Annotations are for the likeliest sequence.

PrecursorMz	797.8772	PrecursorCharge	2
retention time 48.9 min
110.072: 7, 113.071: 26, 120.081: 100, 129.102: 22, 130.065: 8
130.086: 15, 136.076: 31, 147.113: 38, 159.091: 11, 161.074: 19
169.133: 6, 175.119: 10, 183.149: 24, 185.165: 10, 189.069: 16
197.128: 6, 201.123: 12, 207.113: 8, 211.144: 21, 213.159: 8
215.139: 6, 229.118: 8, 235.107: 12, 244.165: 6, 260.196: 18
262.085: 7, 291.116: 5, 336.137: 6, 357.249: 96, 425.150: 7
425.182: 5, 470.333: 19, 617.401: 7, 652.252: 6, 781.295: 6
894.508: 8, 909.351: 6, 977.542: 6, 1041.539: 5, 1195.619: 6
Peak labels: 147.113 y1 +K; 260.196 y2 +L; 357.249 y3 +P; 470.333 y4 +L; 617.401 y5 +F; 894.508 y7 +NY; 1041.539 y8 +M[+15.9949]; 189.069 b2 +GM; 336.137 b3 +F; 129.102 y1-H2O; 130.086 y1-NH3; 977.542 y8-CH4SO; 1195.619 y10-CH4SO; 161.074 a2; 183.149 LP-CO internal; 207.113 FS-CO internal; 211.144 LP internal; 235.107 FS internal; 262.085 M[+15.9949]N internal; 425.150 M[+15.9949]NY internal; 425.182 NYF internal; 120.081 Imm-F; 136.076 Imm-Y
Proposed sequence: GMFSMM[+15.9949]NYFLPLK [highly likely, 95%]
Modifications: oxidation on M6
Chemical formula: C74H111N15O18S3
Theoretical neutral mass: 1593.7394 Da
Error: +0.3 ppm
Bond coverage: 9 of 12
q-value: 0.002

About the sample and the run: Proteolytic enzyme: trypsin. Acquisition details: instrument Q Exactive, fragmentation HCD.